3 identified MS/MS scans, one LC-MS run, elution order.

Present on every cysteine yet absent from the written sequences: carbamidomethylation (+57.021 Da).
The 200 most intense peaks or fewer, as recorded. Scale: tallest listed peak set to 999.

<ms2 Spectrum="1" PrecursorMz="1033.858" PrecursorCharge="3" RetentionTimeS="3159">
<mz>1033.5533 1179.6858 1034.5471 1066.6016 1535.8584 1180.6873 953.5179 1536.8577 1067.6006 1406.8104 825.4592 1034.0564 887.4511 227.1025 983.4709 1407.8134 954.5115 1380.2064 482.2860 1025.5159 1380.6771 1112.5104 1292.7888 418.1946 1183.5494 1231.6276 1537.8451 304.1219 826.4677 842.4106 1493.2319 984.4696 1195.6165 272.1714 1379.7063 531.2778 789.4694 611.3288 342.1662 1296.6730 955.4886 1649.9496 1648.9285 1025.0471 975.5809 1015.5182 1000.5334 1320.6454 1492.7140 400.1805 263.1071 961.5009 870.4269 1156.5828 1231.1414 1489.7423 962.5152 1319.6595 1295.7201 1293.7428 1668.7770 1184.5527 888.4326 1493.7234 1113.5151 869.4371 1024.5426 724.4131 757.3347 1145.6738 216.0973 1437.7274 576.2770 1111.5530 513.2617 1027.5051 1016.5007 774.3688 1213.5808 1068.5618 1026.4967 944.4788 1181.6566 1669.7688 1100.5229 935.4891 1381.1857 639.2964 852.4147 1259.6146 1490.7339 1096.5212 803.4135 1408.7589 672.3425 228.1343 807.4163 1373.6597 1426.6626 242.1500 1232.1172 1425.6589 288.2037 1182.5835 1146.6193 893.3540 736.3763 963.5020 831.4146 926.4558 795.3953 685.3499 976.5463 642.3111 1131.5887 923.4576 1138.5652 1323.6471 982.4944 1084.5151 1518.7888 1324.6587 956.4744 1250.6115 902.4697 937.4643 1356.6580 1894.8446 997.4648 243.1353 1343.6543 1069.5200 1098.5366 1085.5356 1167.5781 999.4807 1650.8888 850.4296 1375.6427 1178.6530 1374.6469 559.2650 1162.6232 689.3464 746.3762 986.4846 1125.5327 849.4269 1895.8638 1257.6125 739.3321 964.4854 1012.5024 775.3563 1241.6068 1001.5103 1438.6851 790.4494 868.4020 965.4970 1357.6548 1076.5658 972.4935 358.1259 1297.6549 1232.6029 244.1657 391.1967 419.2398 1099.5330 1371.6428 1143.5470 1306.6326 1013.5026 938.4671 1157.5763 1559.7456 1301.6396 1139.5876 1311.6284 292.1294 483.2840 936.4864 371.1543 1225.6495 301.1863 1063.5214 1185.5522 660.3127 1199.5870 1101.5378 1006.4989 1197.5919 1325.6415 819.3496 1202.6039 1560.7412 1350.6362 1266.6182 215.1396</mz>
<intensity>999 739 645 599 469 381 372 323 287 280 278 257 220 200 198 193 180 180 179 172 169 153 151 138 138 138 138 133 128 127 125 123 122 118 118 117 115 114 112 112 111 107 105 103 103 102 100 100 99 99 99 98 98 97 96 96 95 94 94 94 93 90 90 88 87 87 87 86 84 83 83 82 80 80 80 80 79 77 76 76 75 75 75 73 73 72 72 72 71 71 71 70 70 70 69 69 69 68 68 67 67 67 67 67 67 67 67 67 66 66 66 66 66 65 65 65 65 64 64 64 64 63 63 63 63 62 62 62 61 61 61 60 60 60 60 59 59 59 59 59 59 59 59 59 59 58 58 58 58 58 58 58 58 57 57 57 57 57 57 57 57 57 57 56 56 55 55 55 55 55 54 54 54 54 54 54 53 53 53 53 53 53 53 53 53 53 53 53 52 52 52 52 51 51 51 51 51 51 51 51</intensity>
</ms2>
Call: FTLSATDLLKPDCVLELAEGMRPAEPEP 0.90
Calculated monoisotopic mass: 3098.5304 Da
Residues the ladder does not order: F1-D7, K10-L15, P23-E25, P26-E27
Labelled peaks:
342.1662: y3 +PEP
639.2964: y6 +PAE
795.3953: y7 +R
926.4558: y8 +M
983.4709: y9 +G
1112.5104: y10 +E
1183.5494: y11 +A
1425.6589: y13 +EL
1069.5200: y19^2
1182.5835: y21^2 +LL
849.4269: b8
902.4697: b16^2
1231.1414: b22^2
1379.7063: b25^2 +PAE
1492.7140: b27^2 +PE
227.1025: y2-18
1894.8446: y17-18
1231.6276: y22-17^2
831.4146: b8-18
850.4296: b8+i
984.4696: y9+i
1113.5151: y10+i
1184.5527: y11+i
1185.5522: y11+2i
1380.2064: b25^2+i
1426.6626: y13+i
1895.8638: y17-18+i

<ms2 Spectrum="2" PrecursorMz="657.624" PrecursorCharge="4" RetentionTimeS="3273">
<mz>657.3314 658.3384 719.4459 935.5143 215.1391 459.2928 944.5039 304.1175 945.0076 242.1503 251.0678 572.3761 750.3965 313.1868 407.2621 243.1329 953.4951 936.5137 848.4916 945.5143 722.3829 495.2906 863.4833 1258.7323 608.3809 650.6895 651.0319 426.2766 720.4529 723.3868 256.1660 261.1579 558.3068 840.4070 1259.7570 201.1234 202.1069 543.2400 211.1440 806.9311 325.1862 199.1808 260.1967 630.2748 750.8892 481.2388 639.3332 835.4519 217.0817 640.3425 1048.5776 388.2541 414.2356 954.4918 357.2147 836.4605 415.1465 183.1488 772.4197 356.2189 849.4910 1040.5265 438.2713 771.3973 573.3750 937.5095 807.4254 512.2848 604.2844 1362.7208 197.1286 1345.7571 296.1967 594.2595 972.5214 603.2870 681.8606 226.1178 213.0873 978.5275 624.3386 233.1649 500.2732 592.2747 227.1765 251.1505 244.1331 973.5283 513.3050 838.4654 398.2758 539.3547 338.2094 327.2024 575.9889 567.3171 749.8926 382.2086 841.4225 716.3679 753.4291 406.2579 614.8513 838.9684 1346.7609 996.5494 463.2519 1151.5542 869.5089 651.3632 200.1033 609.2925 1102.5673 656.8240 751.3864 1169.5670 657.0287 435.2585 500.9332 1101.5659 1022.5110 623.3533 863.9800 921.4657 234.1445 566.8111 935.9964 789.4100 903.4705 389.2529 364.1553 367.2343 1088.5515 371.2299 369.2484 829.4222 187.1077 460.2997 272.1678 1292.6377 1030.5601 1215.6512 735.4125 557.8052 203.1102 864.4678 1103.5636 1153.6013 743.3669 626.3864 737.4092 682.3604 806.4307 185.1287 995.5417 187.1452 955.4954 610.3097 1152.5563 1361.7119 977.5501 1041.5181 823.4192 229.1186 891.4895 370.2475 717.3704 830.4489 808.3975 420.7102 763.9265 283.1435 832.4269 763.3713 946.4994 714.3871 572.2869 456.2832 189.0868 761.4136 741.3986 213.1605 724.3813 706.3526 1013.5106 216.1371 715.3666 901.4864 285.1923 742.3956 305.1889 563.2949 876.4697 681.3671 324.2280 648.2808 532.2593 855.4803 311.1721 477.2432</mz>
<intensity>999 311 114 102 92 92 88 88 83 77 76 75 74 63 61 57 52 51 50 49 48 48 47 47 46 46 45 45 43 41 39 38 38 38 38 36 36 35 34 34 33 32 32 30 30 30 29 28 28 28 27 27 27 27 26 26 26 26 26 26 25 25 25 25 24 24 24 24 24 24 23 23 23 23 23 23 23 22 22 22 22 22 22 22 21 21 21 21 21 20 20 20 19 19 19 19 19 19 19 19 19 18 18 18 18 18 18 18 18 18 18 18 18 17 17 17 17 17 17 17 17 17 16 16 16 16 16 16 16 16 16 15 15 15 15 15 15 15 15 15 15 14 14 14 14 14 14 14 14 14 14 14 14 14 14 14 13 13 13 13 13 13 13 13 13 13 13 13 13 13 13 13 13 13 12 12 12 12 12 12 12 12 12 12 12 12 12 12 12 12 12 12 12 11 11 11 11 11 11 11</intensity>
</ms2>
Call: AVAALLSIPDSDKSPLLSEFLAQIK selected as M+1 0.99
Calculated monoisotopic mass: 2625.4629 Da
Residues the ladder does not order: A1-A3, P9-D10, S11-D12, P15-L17, I24-K25
Labelled peaks:
260.1967: y2 +IK
388.2541: y3 +Q
459.2928: y4 +A
572.3761: y5 +L
719.4459: y6 +F
848.4916: y7 +E
935.5143: y8 +S
1258.7323: y11 +PLL
1345.7571: y12 +S
838.4654: y15^2 +SDK
944.5039: y17^2 +PD
242.1503: b3 +AVA
313.1868: b4 +A
426.2766: b5 +L
539.3547: b6 +L
626.3864: b7 +S
1153.6013: b12
370.2475: y3-18
371.2299: y3-17
935.9964: y17-17^2
608.3809: b7-18
285.1923: a4
398.2758: a5
256.1660: int AAL
324.2280: int PLL
369.2484: int AALL
415.1465: int PDSD
543.2400: int PDSDK
630.2748: int PDSDKS
460.2997: y4+i
573.3750: y5+i
720.4529: y6+i
838.9684: y15^2+i
849.4910: y7+i
936.5137: y8+i
937.5095: y8+2i
945.0076: y17^2+i
945.5143: y17^2+2i
1346.7609: y12+i

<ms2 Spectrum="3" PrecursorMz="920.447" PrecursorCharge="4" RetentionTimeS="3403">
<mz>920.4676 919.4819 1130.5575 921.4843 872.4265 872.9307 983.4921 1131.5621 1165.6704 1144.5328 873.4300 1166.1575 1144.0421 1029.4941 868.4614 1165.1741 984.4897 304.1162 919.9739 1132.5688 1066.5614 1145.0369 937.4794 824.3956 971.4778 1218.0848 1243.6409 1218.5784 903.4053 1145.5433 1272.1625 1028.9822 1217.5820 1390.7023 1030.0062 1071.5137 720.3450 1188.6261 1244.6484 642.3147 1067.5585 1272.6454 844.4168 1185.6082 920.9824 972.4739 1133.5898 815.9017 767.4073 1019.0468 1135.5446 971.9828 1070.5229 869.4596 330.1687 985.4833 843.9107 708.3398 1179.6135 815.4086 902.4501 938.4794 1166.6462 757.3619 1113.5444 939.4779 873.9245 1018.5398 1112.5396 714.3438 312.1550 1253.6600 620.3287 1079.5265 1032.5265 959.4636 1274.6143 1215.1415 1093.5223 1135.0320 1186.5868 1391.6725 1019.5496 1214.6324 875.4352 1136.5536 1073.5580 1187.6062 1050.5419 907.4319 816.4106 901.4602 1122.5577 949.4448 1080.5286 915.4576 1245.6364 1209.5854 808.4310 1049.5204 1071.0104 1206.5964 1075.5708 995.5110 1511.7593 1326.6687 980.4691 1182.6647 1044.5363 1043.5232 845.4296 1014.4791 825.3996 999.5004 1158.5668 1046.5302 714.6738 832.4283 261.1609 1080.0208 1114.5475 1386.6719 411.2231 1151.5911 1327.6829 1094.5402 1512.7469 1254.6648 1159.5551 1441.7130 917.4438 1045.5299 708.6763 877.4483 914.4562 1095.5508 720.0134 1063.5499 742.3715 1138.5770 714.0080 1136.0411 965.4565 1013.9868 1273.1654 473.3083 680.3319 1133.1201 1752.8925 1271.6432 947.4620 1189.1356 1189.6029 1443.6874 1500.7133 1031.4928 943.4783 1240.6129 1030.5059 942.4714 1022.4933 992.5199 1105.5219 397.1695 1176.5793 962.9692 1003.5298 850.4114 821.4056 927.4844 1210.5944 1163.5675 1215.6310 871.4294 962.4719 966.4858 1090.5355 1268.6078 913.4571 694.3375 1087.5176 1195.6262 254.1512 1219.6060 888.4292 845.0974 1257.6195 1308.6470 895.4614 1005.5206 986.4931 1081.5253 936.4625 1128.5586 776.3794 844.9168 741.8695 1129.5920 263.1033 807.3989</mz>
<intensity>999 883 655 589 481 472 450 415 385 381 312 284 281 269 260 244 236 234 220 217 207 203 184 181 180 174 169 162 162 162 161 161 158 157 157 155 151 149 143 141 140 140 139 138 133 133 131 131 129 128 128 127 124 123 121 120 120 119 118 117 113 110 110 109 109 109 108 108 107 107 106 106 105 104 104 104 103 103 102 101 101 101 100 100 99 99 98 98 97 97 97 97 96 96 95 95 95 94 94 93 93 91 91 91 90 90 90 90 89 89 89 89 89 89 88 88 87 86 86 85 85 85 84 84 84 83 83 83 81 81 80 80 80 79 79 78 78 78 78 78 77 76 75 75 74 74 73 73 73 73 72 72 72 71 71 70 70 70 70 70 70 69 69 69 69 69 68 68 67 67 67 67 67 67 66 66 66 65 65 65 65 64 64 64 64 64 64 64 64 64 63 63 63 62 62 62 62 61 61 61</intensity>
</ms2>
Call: DKPIFTAQFHPEAFGGPTDTEFLFDTFM[Oxidation]NLVK selected as M+2 0.85
Calculated monoisotopic mass: 3675.7596 Da
Residues the ladder does not order: D1-Q8, F9-H10, P11-A13, P17-T18, F27-M28, N29-K32
Labelled peaks:
473.3083: y4
767.4073: y6 +FM[Oxidation]
868.4614: y7 +T
983.4921: y8 +D
1130.5575: y9 +F
1243.6409: y10 +L
1390.7023: y11 +F
901.4602: b8
1185.6082: b10 +FH
741.8695: b13^2 +PEA
815.4086: b14^2 +F
843.9107: b15^2 +G
872.4265: b16^2 +G
971.4778: b18^2 +PT
1028.9822: b19^2 +D
1079.5265: b20^2 +T
720.0134: b20^3
1144.0421: b21^2 +E
1217.5820: b22^2 +F
1066.5614: y9-64
1112.5396: y9-18
1113.5444: y9-17
1443.6874: y25-18^2
962.4719: b18-18^2
1070.5229: b20-18^2
1071.0104: b20-17^2
1135.0320: b21-18^2
915.4576: precursor-18^4
720.3450: b20^3+i
742.3715: b13^2+i
844.4168: b15^2+i
844.9168: b15^2+2i
869.4596: y7+i
872.9307: b16^2+i
873.4300: b16^2+2i
873.9245: b16^2+3i
962.9692: b18-18^2+i
971.9828: b18^2+i
984.4897: y8+i
1067.5585: y9-64+i
1071.5137: b20-17^2+i
1080.0208: b20^2+i
1080.5286: b20^2+2i
1114.5475: y9-17+i
1131.5621: y9+i
1132.5688: y9+2i
1218.0848: b22^2+i
1218.5784: b22^2+2i
1244.6484: y10+i

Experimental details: Organism of origin: Pocillopora acuta. The study asks which coral proteins change at the onset of metamorphosis, from swimming planula to the metamorphosis-committed settler (stage 4). Pools of larvae from distinct brooding Pocillopora acuta parent colonies were sampled at both stages to consider maternal carry-over effects. Experimental condition: material: whole larvae (pool of 10); time: stage 4 settler. For digestion, trypsin was used. Fragmentation was carried out by HCD, with Q Exactive HF as the instrument.